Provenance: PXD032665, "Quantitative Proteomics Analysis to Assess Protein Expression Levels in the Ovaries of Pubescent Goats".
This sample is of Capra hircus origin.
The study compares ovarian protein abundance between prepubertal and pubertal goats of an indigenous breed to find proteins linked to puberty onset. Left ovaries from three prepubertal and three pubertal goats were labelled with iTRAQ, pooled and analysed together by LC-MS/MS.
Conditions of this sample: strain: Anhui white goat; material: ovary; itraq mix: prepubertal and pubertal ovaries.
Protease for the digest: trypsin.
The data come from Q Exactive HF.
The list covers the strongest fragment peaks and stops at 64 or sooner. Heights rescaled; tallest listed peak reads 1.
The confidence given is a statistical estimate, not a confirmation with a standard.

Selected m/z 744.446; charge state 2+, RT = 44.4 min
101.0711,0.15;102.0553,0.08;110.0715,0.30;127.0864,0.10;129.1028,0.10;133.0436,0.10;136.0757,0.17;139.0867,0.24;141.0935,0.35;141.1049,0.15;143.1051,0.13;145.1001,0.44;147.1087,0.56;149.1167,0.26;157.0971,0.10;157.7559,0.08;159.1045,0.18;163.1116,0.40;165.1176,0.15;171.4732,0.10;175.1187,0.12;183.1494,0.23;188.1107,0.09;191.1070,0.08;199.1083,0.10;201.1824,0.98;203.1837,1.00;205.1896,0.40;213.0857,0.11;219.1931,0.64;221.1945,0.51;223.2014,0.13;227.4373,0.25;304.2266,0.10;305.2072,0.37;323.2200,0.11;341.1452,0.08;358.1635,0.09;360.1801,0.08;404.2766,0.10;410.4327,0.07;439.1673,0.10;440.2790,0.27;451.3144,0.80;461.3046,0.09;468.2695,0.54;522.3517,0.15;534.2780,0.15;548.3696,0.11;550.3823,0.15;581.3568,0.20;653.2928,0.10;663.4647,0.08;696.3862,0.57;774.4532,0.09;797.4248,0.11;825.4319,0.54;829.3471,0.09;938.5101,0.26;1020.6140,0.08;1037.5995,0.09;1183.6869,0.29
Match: [+304.2054]-YLDEIVK[+304.2054] (prob. 0.98)
Elemental formula: C55[13C]14H114N14[15N]2O19 | Theoretical neutral mass: 1486.8857 Da | Intensity explained: 26% | Bond coverage: 6 of 6 | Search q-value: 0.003 | Neutral mass: 1486.877 Da
Peak identities: imm. E at 102.0553; imm. Y at 136.0757; a1 at 440.2790; y1 at 451.3144; b1 at 468.2695; y2 at 550.3823; b2 at 581.3568; y3 at 663.4647; b3 at 696.3862; a4 at 797.4248; b4 at 825.4319; b5 at 938.5101; y6 at 1020.6140